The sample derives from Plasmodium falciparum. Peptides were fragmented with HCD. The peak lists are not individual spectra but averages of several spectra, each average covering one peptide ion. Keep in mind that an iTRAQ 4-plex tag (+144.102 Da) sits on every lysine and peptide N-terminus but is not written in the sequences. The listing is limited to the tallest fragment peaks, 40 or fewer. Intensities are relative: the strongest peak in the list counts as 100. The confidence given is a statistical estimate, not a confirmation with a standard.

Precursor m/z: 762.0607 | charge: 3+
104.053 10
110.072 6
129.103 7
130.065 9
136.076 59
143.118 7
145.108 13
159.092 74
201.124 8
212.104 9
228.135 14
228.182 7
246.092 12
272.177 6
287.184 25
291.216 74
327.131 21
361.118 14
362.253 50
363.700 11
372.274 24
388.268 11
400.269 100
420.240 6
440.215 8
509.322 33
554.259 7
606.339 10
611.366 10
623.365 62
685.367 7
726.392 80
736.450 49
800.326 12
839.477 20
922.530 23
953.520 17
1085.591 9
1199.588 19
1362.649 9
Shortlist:
  AALPNDINMDYWLNFAK (confident)
PTMs: only the fixed ones
Calculated mass: 2283.1602 Da
Intensity explained: 90%
Order not fixed by the main ion series: A1-A2, P4-N5, M9-D10
Peak labels: 104.053 is immonium M; 136.076 is immonium Y; 145.108 is whole tag; 159.092 is immonium W; 212.104 is int. PN; 228.135 is int. IN; 246.092 is int. NM; 287.184 is b(2); 291.216 is y(1); 327.131 is int. PND; 361.118 is int. NMD; 362.253 is y(2); 372.274 is a(3); 400.269 is b(3); 440.215 is int. LPND; 509.322 is y(3); 554.259 is int. PNDIN; 606.339 is y(4)-NH3; 611.366 is b(5); 623.365 is y(4); 726.392 is b(6); 736.450 is y(5); 839.477 is b(7); 922.530 is y(6); 953.520 is b(8); 1085.591 is y(7); 1199.588 is b(10); 1362.649 is b(11)